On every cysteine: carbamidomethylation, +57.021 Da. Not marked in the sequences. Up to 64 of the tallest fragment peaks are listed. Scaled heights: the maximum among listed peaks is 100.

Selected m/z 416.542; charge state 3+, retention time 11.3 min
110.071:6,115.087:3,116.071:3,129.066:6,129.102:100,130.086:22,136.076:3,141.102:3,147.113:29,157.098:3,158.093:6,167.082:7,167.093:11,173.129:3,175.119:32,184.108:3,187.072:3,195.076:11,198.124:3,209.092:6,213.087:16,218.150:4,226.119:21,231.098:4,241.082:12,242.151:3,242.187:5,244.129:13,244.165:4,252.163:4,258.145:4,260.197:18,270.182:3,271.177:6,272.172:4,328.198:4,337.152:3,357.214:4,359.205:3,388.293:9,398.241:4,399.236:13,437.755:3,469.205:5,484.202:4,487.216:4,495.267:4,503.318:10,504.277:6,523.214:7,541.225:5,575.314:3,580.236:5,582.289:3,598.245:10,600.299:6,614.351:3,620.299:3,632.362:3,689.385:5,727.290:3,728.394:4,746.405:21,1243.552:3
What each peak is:
129.102 y1-H2O
147.113 y1
130.086 y1-NH3
746.405 y7
260.197 y2
241.082 b2-H2O
503.318 y4
598.245 b6-H2O
388.293 y3
541.225 b5-H2O
689.385 y6
242.187 y2-H2O
728.394 y7-H2O
357.214 internal DKL
231.098 a2
495.267 y9 2+
252.163 y4 2+
484.202 b4-H2O
437.755 y8 2+
632.362 y5
727.290 b7-H2O
614.351 y5-H2O
Interpretation: EEN[+0.9840]KGGEDKLK [0.99]
Modifications: deamidation on N3
Formula: C51H86N14O22
Source protein: 14-3-3 protein epsilon (YWHAE, P62258)
Residues: 70-80
Organism: Homo sapiens
Observed mass: 1246.604 Da
Order not fixed by the main ion series: none

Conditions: Organism(s): Homo sapiens. Sample conditions: clinical group: histologically normal; time: adult; material: frontal cortex; extract: SDS-PAGE gel protein fractionation; method: gel fractionation, LTQ Orbitrap Elite; fraction: 19. Proteins were proteolysed with trypsin. Ion dissociation was performed by HCD.